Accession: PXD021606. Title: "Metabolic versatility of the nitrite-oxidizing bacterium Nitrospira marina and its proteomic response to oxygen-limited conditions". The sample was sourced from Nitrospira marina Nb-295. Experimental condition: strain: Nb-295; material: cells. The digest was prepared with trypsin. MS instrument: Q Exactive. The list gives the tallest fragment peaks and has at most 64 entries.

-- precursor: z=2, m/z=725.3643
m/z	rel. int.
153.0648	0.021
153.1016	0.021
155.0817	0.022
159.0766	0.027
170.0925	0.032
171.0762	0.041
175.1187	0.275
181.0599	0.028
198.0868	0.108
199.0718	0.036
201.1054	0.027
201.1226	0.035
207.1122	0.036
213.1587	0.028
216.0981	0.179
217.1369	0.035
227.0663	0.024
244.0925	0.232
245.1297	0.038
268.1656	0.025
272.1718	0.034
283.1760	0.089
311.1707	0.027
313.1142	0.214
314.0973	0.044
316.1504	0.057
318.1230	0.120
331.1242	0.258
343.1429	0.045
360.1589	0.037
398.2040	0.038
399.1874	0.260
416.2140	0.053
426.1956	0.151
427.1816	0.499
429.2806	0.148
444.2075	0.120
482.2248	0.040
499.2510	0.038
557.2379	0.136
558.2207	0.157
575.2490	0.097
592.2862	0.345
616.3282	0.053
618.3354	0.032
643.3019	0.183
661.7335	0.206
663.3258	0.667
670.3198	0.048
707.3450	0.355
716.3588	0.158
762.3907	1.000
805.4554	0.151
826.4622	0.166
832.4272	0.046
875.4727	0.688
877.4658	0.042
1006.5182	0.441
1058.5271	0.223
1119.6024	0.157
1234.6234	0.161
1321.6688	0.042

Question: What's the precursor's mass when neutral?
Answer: Result 1448.714 Da; calc: (m/z − 1.00728) × 2.

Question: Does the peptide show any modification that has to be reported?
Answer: Yes; carbamidomethylation on C12.

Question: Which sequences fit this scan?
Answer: QSDLMIVAGTVC[Carbamidomethyl]R [99%]

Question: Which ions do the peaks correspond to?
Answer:
mz,ion
159.0766,int GT
175.1187,y1
198.0868,b2-H2O
199.0718,b2-NH3
201.1226,int TV
213.1587,int IV
216.0981,b2
217.1369,int LM-CO
245.1297,int LM
313.1142,b3-H2O
314.0973,b3-NH3
316.1504,int SDL
318.1230,y2-NH3
331.1242,b3
360.1589,int DLM
416.2140,a4
426.1956,b4-H2O
427.1816,b4-NH3
444.2075,b4
557.2379,b5-H2O
558.2207,b5-NH3
575.2490,b5
592.2862,y5
663.3258,y6
670.3198,b6-H2O
716.3588,parent-H2O 2+
762.3907,y7
875.4727,y8
1006.5182,y9
1119.6024,y10
1234.6234,y11
1321.6688,y12